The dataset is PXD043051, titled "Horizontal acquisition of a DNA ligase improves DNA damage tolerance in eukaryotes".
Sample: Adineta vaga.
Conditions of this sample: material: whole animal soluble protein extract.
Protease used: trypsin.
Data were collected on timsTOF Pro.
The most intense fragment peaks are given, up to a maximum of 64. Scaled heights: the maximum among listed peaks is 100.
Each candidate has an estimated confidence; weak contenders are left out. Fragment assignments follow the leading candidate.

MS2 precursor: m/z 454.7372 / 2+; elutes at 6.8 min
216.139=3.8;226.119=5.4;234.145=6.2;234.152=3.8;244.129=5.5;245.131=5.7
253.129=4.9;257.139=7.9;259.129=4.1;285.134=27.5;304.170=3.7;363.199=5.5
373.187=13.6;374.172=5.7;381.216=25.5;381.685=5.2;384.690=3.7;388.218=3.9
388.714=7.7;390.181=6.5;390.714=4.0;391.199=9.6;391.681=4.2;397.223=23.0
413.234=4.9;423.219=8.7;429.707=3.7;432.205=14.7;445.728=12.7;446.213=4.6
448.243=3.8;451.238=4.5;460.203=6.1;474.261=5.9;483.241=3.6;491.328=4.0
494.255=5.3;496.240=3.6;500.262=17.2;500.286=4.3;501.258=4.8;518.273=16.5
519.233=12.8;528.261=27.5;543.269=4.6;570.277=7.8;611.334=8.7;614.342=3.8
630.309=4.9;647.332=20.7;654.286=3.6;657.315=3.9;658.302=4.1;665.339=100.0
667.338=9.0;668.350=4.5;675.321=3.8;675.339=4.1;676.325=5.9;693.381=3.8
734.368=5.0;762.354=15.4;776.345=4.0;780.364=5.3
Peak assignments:
mz,ion
234.145,y2
381.216,y3
518.273,y4
665.339,y5
397.223,y6^2
244.129,b2
391.199,b3
528.261,b4
675.321,b5
762.354,b6
381.685,b6^2
500.262,y4-18
647.332,y5-18
388.218,y6-18^2
388.714,y6-17^2
226.119,b2-18
373.187,b3-18
374.172,b3-17
657.315,b5-18
658.302,b5-17
363.199,a3
734.368,a6
445.728,parent-18^2
257.139,int(FH-28)
285.134,int(FH)
432.205,int(FHF)
519.233,int(FHFS)
Putative peptide: DKFHFSK, probability 98%
Calculated mass: 907.4552 Da
Cleavages seen: 6 of 6